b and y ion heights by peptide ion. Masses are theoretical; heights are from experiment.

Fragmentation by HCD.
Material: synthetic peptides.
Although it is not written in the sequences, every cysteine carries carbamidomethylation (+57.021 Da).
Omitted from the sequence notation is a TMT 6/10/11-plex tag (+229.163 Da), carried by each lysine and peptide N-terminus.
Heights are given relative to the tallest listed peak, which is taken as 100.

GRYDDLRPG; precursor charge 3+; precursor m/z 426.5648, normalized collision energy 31
418.709 100.0 = b5++
442.277 69.0 = y4
361.195 53.0 = b4++
173.092 38.0 = y2
557.304 27.0 = y5
222.150 12.0 = b2++
475.251 11.0 = b6++
672.331 9.0 = y6
329.193 8.0 = y3
418.201 4.0 = y7++
835.394 4.0 = y7
836.410 2.0 = b5

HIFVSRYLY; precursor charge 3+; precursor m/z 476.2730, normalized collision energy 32
367.229 100.0 = b1
800.430 73.0 = y6
480.313 59.0 = b2
701.362 59.0 = y5
947.499 42.0 = y7
485.295 16.0 = b6++
627.382 16.0 = b3
182.081 11.0 = y1
566.827 10.0 = b7++
184.118 6.0 = b1++
240.660 5.0 = b2++
314.194 5.0 = b3++
623.369 5.0 = b8++
614.330 4.0 = y4
726.450 2.0 = b4
1060.583 2.0 = y8
295.165 1.0 = y2

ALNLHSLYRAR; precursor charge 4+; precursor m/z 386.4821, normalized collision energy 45
301.207 100.0 = b1
414.291 40.0 = b2
528.334 29.0 = b3
175.119 27.0 = y1
246.156 12.0 = y2
383.222 12.0 = y6++
339.706 4.0 = y5++
641.418 3.0 = b4
283.164 2.0 = y4++
433.258 2.0 = b6++
451.751 2.0 = y7++
565.320 2.0 = y4
765.437 2.0 = y6
402.257 1.0 = y3
678.405 1.0 = y5

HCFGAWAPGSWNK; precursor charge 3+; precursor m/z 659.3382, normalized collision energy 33
459.256 100.0 = y6++
917.504 70.0 = y6
530.255 55.0 = b7++
802.387 51.0 = b5
490.319 47.0 = y2
376.276 37.0 = y1
1059.503 30.0 = b7
366.178 27.0 = b4++
401.697 25.0 = b5++
676.398 24.0 = y3
820.451 23.0 = y5
494.737 18.0 = b6++
988.466 18.0 = b6
763.430 16.0 = y4
367.229 10.0 = b1
527.260 8.0 = b2
731.350 8.0 = b4
674.328 6.0 = b3
337.668 4.0 = b3++
338.703 3.0 = y3++
264.134 2.0 = b2++
578.782 2.0 = b8++

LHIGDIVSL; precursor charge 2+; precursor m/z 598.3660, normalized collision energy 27
439.768 100.0 = b6++
489.303 72.0 = b7++
383.226 40.0 = b5++
532.819 40.0 = b8++
219.134 18.0 = y2
878.530 13.0 = b6
977.598 12.0 = b7
765.446 8.0 = b5
480.313 5.0 = b2
318.202 4.0 = y3
593.397 4.0 = b3
132.102 1.0 = y1
343.254 1.0 = b1
650.419 1.0 = b4

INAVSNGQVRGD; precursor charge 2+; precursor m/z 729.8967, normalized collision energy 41
1116.539 100.0 = y11
528.334 98.0 = b3
627.403 87.0 = b4
457.297 64.0 = b2
343.254 49.0 = b1
832.391 48.0 = y8
714.435 42.0 = b5
1002.496 39.0 = y10
631.316 34.0 = y6
885.499 34.0 = b7
931.459 32.0 = y9
1013.558 31.0 = b8
828.478 26.0 = b6
745.359 19.0 = y7
634.867 15.0 = b10++
347.167 12.0 = y3
446.236 12.0 = y4
1112.626 10.0 = b9
574.294 5.0 = y5
134.045 3.0 = y1
191.066 3.0 = y2